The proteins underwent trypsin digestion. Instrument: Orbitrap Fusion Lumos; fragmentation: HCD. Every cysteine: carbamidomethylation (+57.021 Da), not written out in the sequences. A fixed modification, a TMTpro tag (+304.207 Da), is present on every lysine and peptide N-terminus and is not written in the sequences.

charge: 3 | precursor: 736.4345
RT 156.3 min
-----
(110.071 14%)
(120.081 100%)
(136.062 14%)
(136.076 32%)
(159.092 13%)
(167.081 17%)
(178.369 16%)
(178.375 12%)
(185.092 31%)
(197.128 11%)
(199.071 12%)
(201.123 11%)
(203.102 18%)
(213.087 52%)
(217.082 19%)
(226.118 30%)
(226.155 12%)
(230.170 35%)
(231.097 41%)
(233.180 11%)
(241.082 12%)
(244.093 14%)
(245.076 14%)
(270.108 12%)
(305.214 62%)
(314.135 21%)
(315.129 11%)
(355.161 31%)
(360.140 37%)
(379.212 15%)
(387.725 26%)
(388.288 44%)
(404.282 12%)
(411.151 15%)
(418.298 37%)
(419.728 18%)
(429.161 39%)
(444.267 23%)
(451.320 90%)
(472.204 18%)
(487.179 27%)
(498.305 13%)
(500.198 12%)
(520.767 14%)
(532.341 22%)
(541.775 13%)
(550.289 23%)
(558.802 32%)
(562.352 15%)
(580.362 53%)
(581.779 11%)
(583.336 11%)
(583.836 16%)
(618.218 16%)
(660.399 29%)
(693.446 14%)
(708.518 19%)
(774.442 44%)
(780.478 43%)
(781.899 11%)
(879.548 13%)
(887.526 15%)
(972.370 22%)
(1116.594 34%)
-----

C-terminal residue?
K (lysine).

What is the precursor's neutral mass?
Applying (m/z − 1.00728) × 3 yields 2206.282 Da.

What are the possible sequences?
LNQNLNDVLVSLEK
Est. probability: 99%

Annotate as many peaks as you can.
305.214 whole tag | 418.298 b(1) | 451.320 y(1) | 532.341 b(2) | 562.352 y(2)-H2O | 580.362 y(2) | 660.399 b(3) | 693.446 y(3) | 774.442 b(4) | 780.478 y(4) | 879.548 y(5) | 887.526 b(5) | 1116.594 b(7)